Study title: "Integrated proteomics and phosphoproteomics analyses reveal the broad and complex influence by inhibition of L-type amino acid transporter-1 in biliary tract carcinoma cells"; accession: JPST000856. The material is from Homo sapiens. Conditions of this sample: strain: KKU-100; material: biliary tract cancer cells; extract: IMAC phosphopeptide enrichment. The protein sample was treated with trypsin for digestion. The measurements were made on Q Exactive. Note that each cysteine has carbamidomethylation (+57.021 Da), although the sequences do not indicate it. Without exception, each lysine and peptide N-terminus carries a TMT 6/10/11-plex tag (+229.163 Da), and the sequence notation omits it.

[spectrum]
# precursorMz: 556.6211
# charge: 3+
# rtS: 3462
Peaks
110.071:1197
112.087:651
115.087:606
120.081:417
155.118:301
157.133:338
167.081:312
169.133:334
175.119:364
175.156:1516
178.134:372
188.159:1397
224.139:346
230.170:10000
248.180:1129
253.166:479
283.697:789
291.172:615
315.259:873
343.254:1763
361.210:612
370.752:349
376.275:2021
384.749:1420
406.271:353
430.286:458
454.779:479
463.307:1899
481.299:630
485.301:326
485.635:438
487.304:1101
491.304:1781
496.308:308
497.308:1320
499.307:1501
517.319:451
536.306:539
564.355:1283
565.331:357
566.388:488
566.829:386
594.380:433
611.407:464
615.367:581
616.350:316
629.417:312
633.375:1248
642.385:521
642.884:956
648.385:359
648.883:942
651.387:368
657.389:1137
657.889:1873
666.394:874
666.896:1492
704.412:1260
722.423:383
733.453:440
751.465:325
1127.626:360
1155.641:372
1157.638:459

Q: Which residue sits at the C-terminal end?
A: Lysine [K].

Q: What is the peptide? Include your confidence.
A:
  LSS(+79.97)LRAS(+79.97)TSK: highly likely

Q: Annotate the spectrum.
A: R-NH3 immonium = 112.087 | whole tag = 230.170 | a1 = 315.259 | b1 = 343.254 | y1 = 376.275 | b5-H3PO4++ = 384.749 | b2 = 430.286 | y2 = 463.307 | y7-H3PO4++ = 487.304 | b3-H3PO4 = 499.307 | y3 = 564.355 | y4-H3PO4 = 633.375 | y5-H3PO4 = 704.412

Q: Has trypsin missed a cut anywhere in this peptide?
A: 1 skipped, after R5.